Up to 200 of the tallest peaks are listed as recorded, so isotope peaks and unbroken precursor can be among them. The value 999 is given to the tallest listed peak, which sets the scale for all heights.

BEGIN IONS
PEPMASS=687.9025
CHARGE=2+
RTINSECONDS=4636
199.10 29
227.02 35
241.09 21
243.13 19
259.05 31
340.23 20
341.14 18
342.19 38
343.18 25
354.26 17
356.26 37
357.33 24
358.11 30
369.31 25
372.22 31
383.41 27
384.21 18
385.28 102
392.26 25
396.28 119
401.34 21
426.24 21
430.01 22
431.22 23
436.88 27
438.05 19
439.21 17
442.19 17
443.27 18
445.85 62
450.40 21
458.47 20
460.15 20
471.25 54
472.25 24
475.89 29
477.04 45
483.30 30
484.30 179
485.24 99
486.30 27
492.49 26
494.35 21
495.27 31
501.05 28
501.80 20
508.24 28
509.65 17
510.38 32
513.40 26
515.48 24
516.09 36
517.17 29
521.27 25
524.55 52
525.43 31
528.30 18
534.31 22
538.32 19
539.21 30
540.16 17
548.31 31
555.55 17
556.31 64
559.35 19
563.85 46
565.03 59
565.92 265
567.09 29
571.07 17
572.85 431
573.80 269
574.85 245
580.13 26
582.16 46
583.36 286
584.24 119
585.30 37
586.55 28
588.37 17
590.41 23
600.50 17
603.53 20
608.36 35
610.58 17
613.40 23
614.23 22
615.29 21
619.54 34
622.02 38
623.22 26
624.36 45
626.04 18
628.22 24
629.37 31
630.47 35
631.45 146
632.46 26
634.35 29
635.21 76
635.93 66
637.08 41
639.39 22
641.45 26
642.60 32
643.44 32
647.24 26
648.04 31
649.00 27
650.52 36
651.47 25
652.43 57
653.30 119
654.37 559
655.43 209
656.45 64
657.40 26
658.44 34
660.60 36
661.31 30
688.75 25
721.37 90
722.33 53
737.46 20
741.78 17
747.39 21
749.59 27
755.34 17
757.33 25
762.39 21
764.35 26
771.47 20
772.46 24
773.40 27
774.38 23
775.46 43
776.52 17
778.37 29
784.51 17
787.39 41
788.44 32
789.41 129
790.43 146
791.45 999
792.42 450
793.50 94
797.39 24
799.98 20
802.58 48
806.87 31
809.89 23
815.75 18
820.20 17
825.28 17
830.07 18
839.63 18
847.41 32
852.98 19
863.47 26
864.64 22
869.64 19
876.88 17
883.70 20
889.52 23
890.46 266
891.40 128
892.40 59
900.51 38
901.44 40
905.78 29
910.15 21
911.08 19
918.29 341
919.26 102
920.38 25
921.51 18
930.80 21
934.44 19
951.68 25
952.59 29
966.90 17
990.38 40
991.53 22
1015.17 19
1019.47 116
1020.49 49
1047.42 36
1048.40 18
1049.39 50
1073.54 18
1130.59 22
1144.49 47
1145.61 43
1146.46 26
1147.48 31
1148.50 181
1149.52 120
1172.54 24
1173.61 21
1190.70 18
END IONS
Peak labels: y3 = 385.28, y4 = 484.30, y5 = 583.36, y6 = 654.37, y7 = 791.45, y7^2 = 396.28, y8 = 890.46, y9 = 1019.47, y10 = 1148.50, y11^2 = 631.45, b3 = 356.26, b4 = 485.24, b6 = 721.37, y7-H2O = 773.40, y10-H2O = 1130.59, y10-H2O^2 = 565.92, a5 = 556.31, b4+i = 486.30, y6+i = 655.43, b6+i = 722.33, y9+i = 1020.49, y10+i = 1149.52
First choice: LIEEVHAVVTVR(+10.01)
Reliability: firm, 99%
Modifications: a heavy SILAC label on R12; Formula: C55[13C]6H105N13[15N]4O18; Calculated mass: 1373.7906 Da; Precursor error: -0.1 ppm; Cleavages seen: 9 of 11; Protein's organism: Homo sapiens; Measured neutral mass: 1373.790 Da; Order not shown by the fragments: T10-R12

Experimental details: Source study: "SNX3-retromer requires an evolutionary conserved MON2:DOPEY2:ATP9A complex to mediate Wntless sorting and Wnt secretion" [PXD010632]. The sample comes from Homo sapiens. Sample conditions: strain: RPE-1; material: cell lysate; extract: GFP nanotrap immunoprecipitation; silac channels: GFP (light), GFP-SNX3 (medium), GFP-SNX12 (heavy). Digestion protease: trypsin. Fragmentation was carried out by CID, with LTQ Orbitrap Velos as the instrument. Fragments were measured at unit resolution, so match them within 0.5 m/z.